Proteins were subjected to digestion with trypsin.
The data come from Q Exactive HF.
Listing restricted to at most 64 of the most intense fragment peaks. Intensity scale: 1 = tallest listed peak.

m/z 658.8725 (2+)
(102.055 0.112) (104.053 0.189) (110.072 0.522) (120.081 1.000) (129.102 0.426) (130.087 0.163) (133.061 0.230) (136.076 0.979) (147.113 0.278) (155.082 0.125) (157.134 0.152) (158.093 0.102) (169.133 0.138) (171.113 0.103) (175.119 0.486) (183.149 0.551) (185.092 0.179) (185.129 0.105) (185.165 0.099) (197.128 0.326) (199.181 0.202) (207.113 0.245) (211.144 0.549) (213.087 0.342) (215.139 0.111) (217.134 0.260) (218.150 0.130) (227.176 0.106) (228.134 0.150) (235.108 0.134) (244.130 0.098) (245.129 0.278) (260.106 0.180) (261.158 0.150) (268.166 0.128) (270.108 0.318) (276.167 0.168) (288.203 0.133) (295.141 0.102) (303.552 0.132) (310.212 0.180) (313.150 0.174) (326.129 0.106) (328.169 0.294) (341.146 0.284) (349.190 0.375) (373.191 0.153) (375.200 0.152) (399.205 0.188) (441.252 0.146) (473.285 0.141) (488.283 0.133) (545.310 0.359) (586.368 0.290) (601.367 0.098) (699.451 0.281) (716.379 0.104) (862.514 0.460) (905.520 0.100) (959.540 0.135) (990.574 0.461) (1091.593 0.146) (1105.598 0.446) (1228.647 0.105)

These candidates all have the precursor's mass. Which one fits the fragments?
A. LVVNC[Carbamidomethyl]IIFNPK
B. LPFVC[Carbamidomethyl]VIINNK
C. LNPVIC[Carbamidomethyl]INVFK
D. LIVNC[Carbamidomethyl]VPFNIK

Chosen: B (LPFVC[Carbamidomethyl]VIINNK). For the b and y ions, the match counts are 2 for A, 8 for B, 3 for C and 2 for D.

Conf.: high, 99%
Fragment assignments: {"imm. F": 120.081, "a2": 183.149, "b2": 211.144, "y1-H2O": 129.102, "y1": 147.113, "y1-NH3": 130.087, "internal C[Carbamidomethyl]VI": 373.191, "y3": 375.200, "y2": 261.158, "y8": 959.540, "y4": 488.283, "b6": 716.379, "y2-NH3": 244.130, "y5": 601.367}